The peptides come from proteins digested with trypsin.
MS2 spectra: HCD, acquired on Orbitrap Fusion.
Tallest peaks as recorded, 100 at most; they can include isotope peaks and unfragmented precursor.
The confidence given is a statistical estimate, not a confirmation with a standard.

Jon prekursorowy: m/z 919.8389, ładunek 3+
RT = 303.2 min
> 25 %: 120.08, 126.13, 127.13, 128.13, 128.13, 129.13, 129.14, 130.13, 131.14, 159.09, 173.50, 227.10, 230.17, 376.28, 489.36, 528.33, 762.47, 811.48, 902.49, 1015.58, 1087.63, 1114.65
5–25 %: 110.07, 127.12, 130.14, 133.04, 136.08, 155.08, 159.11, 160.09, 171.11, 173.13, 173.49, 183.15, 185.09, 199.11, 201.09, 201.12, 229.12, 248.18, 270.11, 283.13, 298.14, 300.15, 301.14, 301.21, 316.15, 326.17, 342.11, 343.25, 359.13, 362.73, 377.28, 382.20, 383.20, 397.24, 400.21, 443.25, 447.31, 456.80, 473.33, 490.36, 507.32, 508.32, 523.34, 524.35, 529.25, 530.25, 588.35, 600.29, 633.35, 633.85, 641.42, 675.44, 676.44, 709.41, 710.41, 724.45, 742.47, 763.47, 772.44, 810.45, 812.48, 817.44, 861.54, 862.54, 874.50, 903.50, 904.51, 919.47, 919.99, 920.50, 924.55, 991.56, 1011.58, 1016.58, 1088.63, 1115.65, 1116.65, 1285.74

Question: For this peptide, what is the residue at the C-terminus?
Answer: K = lysine.

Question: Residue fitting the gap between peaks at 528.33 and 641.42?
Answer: With a residue mass of 113.08, leucine or isoleucine (L/I) matches the gap of 113.09.

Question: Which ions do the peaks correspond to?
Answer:
- 376.28: y1
- 230.17: tag ion
- 127.13: tag reporter
- 762.47: y4
- 129.13: tag reporter
- 128.13: tag reporter
- 902.49: b6
- 159.09: Imm-W
- 128.13: tag reporter
- 489.36: y2
- 1015.58: b7
- 131.14: tag reporter
- 126.13: tag reporter
- 528.33: b3
- 130.13: tag reporter
- 129.14: tag reporter
- 1087.63: y7
- 1114.65: b8
- 763.47: y4 M+1
- 675.44: y3
- 127.12: tag reporter
- 377.28: y1 M+1
- 903.50: b6 M+1
- 1115.65: b8 M+1
- 641.42: b4
- 742.47: b5
- 1088.63: y7 M+1
- 676.44: y3 M+1
- 130.14: tag reporter
- 1016.58: b7 M+1
- 874.50: a6
- 326.17: internal PEV
- 861.54: y5
- 301.21: b1
- 316.15: internal EVS
- 904.51: b6 M+2
- 270.11: internal GDP
- 133.04: Imm-C(cam)
- 1285.74: y9
- 298.14: internal EVS-H2O
- 724.45: b5-H2O
- 359.13: internal WGD
- 1116.65: b8 M+2
- 862.54: y5 M+1
- 490.36: y2 M+1
- 160.09: Imm-W M+1

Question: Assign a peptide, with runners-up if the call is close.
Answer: [TMT6plex]-ALNLTC[Carbamidomethyl]IVWGDPTPEVSWLK[TMT6plex] 99%

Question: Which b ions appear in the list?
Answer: b1, b3, b4, b5, b6, b7 and b8.

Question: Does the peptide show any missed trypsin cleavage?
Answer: Missed cleavages: none.

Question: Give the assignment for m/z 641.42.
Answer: Ion: b4. m/z: 641.42. Corresponds to the first 4 residues (ALNL), charge 1+.